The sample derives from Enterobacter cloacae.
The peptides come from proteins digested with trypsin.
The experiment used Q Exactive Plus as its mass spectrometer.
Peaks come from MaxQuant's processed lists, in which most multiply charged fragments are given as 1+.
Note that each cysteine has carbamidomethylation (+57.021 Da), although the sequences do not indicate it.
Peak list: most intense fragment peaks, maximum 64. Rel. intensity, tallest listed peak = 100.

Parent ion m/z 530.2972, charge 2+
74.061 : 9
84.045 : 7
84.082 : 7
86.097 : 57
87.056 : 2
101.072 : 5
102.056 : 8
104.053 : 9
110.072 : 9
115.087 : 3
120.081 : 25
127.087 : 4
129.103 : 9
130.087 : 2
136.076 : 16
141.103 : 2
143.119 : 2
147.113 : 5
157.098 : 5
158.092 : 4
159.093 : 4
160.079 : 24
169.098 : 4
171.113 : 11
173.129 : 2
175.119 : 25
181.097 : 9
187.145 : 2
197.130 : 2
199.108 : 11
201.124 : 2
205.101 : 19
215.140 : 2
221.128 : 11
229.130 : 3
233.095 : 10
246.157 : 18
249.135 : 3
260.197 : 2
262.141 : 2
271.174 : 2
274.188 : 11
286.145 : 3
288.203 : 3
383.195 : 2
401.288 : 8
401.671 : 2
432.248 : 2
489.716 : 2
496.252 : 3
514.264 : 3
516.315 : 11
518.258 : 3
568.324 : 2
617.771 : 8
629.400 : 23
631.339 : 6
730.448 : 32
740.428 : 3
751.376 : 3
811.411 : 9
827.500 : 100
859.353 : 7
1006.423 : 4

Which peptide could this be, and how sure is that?
MTPTIDLLR [99%]

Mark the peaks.
175.12 y1; 288.20 y2; 401.29 y3; 516.32 y4; 629.40 y5; 730.45 y6; 827.50 y7; 233.10 b2; 158.09 y1-17; 271.17 y2-17; 205.10 a2; 171.11 int(TP-28); 181.10 int(TP-18); 187.15 int(TI-28); 197.13 int(TI-18); 199.11 int(TP); 215.14 int(TI); 74.06 imm. T; 86.10 imm. L/I; 104.05 imm. M